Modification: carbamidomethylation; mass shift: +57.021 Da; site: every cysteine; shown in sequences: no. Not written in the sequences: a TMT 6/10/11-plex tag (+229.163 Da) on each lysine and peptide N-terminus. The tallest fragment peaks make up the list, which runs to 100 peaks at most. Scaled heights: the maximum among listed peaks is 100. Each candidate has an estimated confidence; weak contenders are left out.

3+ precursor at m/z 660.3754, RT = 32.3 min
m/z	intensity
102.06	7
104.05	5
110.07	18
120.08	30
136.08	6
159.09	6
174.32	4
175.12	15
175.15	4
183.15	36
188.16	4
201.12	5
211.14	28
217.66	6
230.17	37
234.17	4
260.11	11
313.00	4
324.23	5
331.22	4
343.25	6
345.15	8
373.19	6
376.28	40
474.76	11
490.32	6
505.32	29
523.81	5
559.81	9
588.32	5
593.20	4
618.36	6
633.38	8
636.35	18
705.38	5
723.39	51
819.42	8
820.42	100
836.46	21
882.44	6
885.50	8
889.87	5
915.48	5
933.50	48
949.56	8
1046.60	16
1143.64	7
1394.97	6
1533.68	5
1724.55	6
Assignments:
  376.28 y1
  505.32 y2
  636.35 y3
  723.39 y4
  836.46 y5
  949.56 y6
  1046.60 y7
  523.81 y7²⁺
  331.22 b1
  618.36 b4
  820.42 b6
  933.50 b7
  1143.64 b9
  705.38 y4-H2O
  183.15 IP-CO internal
  201.12 SL internal
  211.14 IP internal
  324.23 IPL internal
  102.06 immonium E
  104.05 immonium M
  230.17 whole tag
Best candidate: TSSLSDIPLLSMEK
How sure: 99%
Modified residues: only the fixed ones; Formula: C81[13C]8H153N17[15N]2O28S; Backbone bonds with an ion: 10 of 13; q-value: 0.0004; Protein match: Membrane-associated guanylate kinase, WW and PDZ domain-containing protein 3 (MAGI3, A0A8V1A385); Taxon: Gallus gallus; Observed mass: 1978.104 Da; Residues whose order the peaks leave open: S2-L4, S5-D6

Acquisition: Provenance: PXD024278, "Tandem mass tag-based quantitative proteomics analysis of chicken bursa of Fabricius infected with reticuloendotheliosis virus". organism=Gallus gallus. Sample details: strain: specific-pathogen-free chicken; material: bursa of Fabricius; fraction: 5. The protein sample was treated with trypsin for digestion. Instrument: Q Exactive Plus, HCD.